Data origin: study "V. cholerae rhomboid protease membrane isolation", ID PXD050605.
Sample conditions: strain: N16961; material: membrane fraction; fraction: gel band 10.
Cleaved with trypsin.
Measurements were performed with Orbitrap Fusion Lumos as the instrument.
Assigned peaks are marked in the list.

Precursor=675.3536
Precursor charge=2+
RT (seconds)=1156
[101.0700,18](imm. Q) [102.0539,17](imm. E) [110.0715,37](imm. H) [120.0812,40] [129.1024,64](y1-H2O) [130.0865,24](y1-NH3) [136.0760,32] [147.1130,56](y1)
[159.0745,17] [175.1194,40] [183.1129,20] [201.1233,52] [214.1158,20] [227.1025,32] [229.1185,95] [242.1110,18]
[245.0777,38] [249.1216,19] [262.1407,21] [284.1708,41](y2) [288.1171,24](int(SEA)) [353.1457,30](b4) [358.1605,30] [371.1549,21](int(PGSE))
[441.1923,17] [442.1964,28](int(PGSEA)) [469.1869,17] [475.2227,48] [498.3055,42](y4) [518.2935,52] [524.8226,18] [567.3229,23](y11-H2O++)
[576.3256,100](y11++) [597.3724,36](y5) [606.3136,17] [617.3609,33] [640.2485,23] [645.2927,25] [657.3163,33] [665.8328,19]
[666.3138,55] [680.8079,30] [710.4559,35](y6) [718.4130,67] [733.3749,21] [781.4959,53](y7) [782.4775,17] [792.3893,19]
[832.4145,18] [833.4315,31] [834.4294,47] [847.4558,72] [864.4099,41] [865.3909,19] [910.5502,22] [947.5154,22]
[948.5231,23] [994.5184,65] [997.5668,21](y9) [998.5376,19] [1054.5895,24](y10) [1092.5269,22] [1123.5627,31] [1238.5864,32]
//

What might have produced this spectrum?
[Gln->pyro-Glu]-QSPGSEALVTLHK (secure, 99%)

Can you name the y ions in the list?
y1, y2, y4, y5, y6, y7, y9, y10 and y11.

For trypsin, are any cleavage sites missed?
No.

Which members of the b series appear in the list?
b4.